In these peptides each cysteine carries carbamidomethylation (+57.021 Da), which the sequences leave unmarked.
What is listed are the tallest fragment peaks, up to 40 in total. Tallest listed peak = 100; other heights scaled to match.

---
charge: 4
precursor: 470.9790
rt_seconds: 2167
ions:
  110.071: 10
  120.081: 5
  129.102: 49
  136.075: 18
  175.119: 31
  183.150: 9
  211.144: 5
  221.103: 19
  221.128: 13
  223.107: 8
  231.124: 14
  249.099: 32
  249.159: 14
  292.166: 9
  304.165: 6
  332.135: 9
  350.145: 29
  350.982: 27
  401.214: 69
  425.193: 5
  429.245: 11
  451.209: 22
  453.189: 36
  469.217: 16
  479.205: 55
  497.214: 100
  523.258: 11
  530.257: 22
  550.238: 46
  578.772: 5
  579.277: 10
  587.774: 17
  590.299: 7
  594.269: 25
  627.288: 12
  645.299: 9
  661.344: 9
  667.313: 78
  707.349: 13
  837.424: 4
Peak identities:
175.119,y1 +R
304.165,y2 +E
401.214,y3 +P
530.257,y4 +E
667.313,y5 +H
223.107,y5(3+)
523.258,y8(2+) +SYK
587.774,y9(2+) +E
249.099,b2 +[Gln->pyro-Glu]-QH
350.145,b3 +T
497.214,b4 +F
594.269,b5 +P
707.349,b6 +L
578.772,y9-H2O(2+)
332.135,b3-H2O
479.205,b4-H2O
221.103,a2
469.217,a4
183.150,internal PL-CO
211.144,internal PL
292.166,internal YK
110.071,immonium H
120.081,immonium F
136.075,immonium Y
Candidates, best first:
1. [Gln->pyro-Glu]-QHTFPLESYKHEPER | almost certain
Chemical formula: C85H121N23O26 | Calculated monoisotopic mass: 1879.8853 Da | Error: +0.8 ppm | Share of listed intensity explained: 68% | Backbone bonds with an ion: 11 of 14 | Protein's organism: Homo sapiens | Observed mass: 1879.887 Da | Residues whose order the peaks leave open: Q1-H2, S8-K10

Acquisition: organism=Homo sapiens. Proteins were cut into peptides with trypsin. The experiment used HCD for fragmentation.